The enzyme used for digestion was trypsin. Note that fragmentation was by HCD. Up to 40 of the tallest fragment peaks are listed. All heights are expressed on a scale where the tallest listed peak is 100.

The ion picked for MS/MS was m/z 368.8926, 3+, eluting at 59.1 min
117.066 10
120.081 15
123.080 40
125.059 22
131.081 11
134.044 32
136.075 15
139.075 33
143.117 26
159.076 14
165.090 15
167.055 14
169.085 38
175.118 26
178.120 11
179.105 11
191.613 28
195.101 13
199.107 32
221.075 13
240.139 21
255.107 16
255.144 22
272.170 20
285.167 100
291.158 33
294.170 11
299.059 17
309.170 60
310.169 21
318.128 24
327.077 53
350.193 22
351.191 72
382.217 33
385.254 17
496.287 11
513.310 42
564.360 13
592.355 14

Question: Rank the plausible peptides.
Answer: RGAPPLQLPR
Match confidence: confident, 99%

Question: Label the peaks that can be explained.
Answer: {"175.118": "y1", "191.613": "b4(2+)", "240.139": "b5(2+)", "255.144": "y2-NH3", "272.170": "y2", "285.167": "b3", "382.217": "b4", "385.254": "y3", "496.287": "y4-NH3", "513.310": "y4", "564.360": "a6", "592.355": "b6"}

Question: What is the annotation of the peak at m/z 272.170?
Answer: m/z: 272.170 | Ion: y2 | Description: the last 2 residues (PR), charge 1+

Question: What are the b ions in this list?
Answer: b3, b4, b5 and b6.

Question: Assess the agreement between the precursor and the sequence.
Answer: Taking 368.8927 as the calculated m/z, the error equals -0.4 ppm.

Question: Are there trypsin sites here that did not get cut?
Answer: 1 found, after R1.